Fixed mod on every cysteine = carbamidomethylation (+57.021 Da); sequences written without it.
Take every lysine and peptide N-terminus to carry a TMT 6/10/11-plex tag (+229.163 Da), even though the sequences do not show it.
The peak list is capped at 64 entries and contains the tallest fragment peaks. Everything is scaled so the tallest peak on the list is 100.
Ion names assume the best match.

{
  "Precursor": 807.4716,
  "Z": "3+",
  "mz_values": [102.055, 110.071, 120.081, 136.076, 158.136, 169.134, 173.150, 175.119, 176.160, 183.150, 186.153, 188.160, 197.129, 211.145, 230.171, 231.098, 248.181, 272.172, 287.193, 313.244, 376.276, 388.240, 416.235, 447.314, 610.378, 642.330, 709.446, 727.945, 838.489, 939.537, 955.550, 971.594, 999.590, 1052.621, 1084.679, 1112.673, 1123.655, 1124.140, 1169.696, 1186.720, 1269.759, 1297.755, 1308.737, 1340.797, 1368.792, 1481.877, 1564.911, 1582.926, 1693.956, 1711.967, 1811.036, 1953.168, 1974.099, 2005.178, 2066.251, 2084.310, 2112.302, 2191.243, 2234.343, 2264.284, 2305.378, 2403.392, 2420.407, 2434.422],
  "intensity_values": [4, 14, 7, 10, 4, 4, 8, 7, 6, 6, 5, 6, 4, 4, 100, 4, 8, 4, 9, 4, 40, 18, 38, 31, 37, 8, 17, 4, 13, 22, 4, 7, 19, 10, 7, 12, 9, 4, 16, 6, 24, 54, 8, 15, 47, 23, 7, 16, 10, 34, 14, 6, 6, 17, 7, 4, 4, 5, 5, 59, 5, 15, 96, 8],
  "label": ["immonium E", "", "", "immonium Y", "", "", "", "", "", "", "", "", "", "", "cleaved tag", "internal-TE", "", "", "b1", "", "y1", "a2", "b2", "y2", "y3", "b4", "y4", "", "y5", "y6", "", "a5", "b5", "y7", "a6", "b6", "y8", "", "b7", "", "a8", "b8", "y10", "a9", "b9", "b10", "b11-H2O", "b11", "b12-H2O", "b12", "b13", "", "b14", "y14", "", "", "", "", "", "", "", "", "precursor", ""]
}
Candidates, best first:
1. GEPEKLGQALTEVYAK	99%
PTMs: only the fixed ones
Error: -0.1 ppm
Matched intensity: 78%
Bonds covered: 14 of 15
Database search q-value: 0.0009
From protein: Vigilin (HDLBP, Q00341)
Organism: Homo sapiens
Order taken from the database: P3-E4

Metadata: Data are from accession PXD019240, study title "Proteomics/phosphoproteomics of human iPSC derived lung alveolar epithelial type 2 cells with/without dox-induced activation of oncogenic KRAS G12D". Sample origin: Homo sapiens. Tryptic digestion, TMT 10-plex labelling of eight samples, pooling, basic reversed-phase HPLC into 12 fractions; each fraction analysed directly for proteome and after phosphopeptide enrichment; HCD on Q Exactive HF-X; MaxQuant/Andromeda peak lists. Conditions of this sample: strain: iPSC line with NKX2-1 GFP and SFTPC tdTomato reporters; material: iPSC-derived alveolar epithelial type 2 cells; genotype: doxycycline-inducible KRAS G12D in AAVS1; extract: whole proteome; tmt mix: doxycycline vs vehicle. The protein sample was treated with trypsin for digestion. Mass spectrometer: Q Exactive HF-X. Fragment m/z values are singly charged equivalents where a charge could be assigned, and as recorded otherwise.